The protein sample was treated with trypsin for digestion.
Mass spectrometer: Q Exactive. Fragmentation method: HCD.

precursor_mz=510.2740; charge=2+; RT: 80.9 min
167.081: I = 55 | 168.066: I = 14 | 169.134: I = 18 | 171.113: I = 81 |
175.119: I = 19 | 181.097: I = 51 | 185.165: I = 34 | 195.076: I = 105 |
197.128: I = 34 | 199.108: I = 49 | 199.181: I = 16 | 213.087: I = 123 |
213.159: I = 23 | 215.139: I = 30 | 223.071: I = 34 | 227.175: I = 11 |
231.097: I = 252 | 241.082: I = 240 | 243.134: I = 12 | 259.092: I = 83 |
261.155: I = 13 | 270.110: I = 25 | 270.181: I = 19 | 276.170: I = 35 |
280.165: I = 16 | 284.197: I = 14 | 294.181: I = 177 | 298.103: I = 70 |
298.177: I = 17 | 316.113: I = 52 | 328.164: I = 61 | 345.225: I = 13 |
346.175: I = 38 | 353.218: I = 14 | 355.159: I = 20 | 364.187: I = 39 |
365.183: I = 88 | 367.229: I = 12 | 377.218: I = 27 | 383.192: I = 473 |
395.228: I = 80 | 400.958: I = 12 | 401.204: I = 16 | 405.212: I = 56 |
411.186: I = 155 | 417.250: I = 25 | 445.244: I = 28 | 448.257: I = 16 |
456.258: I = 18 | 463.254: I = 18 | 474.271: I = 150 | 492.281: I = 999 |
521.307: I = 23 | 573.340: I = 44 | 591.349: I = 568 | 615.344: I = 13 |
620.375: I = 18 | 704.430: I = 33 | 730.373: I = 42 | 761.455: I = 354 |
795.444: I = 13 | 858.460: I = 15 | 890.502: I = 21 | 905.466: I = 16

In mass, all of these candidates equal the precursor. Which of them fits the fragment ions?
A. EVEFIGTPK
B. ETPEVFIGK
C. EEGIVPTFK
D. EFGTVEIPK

Candidate C. Matched b and y ion counts: 1 for A, 3 for B, 9 for C and 1 for D.

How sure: secure, 99%
Interpreted peaks:
294.181,y2
395.228,y3
492.281,y4
591.349,y5
704.430,y6
761.455,y7
890.502,y8
259.092,b2
316.113,b3
276.170,y2-H2O
377.218,y3-H2O
474.271,y4-H2O
573.340,y5-H2O
241.082,b2-H2O
298.103,b3-H2O
411.186,b4-H2O
231.097,a2
169.134,internal VP-CO
171.113,internal GI
181.097,internal PT-H2O
185.165,internal IV-CO
197.128,internal VP
199.108,internal PT
213.159,internal IV
270.181,internal GIV
280.165,internal VPT-H2O
298.177,internal VPT
328.164,internal PTF-H2O
346.175,internal PTF
445.244,internal VPTF